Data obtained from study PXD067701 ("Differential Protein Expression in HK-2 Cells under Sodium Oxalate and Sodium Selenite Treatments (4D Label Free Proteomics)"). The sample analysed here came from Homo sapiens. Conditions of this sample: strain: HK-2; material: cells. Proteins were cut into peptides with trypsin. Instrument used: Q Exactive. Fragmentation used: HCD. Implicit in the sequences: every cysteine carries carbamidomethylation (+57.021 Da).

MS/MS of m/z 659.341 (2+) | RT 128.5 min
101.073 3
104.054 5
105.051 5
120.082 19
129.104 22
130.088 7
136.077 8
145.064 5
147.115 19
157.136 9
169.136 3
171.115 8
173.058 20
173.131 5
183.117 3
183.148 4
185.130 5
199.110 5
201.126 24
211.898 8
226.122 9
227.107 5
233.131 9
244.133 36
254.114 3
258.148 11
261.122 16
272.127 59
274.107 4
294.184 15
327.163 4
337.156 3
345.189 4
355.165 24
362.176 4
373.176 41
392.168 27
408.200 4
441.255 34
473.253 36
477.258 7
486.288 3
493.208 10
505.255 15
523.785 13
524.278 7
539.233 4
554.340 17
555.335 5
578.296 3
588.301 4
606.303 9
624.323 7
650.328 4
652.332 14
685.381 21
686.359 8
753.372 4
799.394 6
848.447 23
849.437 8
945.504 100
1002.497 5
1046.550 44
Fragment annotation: y7 (945.504) | b3 (272.127) | y8 (1046.550) | b4 (373.176) | y7++ (473.253) | a3 (244.133) | y3 (441.255) | int(PYM) (392.168) | int(VT) (201.126) | b4-H2O (355.165) | y6 (848.447) | y1-H2O (129.104) | y5 (685.381) | b2 (173.058) | Imm-F (120.082) | y1 (147.115) | y4 (554.340) | y2 (294.184) | int(PYMI) (505.255) | int(GVT) (258.148) | int(TP-CO) (171.115) | Imm-Y (136.077) | y1-NH3 (130.088) | int(PYMIFF) (799.394) | int(VT-CO) (173.131) | int(TP) (199.110) | a2 (145.064) | Imm-M (104.054) | int(YMI) (408.200) | int(TPY) (362.176) | precursor-H2O++ (650.328) | b3-H2O (254.114) | int(VT-H2O) (183.117)
Proposed sequence: DGVTPYMIFFK
Posterior probability: 0.99
PTMs: none
Cleavages seen: 9 of 10
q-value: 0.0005
Protein: Translationally-controlled tumor protein (TPT1, P13693)
Taxon: Homo sapiens
Measured neutral mass: 1316.667 Da